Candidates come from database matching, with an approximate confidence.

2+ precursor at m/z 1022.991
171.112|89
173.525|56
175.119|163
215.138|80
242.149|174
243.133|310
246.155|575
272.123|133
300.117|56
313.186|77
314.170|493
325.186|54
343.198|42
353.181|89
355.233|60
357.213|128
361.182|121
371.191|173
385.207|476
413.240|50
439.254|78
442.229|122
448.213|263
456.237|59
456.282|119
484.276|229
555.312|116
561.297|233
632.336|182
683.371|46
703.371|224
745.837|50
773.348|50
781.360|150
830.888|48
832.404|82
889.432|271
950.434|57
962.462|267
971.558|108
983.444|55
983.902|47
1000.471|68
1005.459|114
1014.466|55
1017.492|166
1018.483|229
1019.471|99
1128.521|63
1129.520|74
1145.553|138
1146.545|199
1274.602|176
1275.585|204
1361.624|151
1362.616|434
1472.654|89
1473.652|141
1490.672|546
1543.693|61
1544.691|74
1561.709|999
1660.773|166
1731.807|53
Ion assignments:
- 175.119: y1 +R
- 246.155: y2 +A
- 361.182: y3 +D
- 448.213: y4 +S
- 561.297: y5 +L
- 632.336: y6 +A
- 703.371: y7 +A
- 889.432: y9 +GE
- 1017.492: y10 +Q
- 1146.545: y11 +Q(+0.98)
- 1275.585: y12 +E
- 1362.616: y13 +S
- 1490.672: y14 +Q
- 745.837: y14++
- 1561.709: y15 +A
- 781.360: y15++
- 1660.773: y16 +V
- 830.888: y16++
- 1731.807: y17 +A
- 243.133: b2 +LE
- 314.170: b3 +A
- 385.207: b4 +A
- 484.276: b5 +V
- 555.312: b6 +A
- 683.371: b7 +Q
- 1000.471: y10-NH3
- 1128.521: y11-H2O
- 1129.520: y11-NH3
- 1472.654: y14-H2O
- 1473.652: y14-NH3
- 1543.693: y15-H2O
- 1544.691: y15-NH3
- 215.138: a2
- 357.213: a4
- 456.282: a5
- 1014.466: parent-NH3++
- 171.112: AV internal
- 242.149: AAV internal
- 272.123: EAA internal
- 313.186: AAVA internal
- 343.198: AALS internal
- 371.191: EAAV internal
Possible identities:
- LEAAVAQSEQ(+0.98)QGEAALSDAR	fair, 65%
- LEAAVAQSEQQ(+0.98)GEAALSDAR	speculative, 30%
Neutral mass: 2043.967 Da

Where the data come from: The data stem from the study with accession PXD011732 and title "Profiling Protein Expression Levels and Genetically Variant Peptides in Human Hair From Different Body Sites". This sample is of Homo sapiens origin. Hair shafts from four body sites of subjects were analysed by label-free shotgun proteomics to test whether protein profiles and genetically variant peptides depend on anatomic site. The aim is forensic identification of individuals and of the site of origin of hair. Digest: trypsin. The instrument in this experiment was Q Exactive; ions were fragmented by HCD.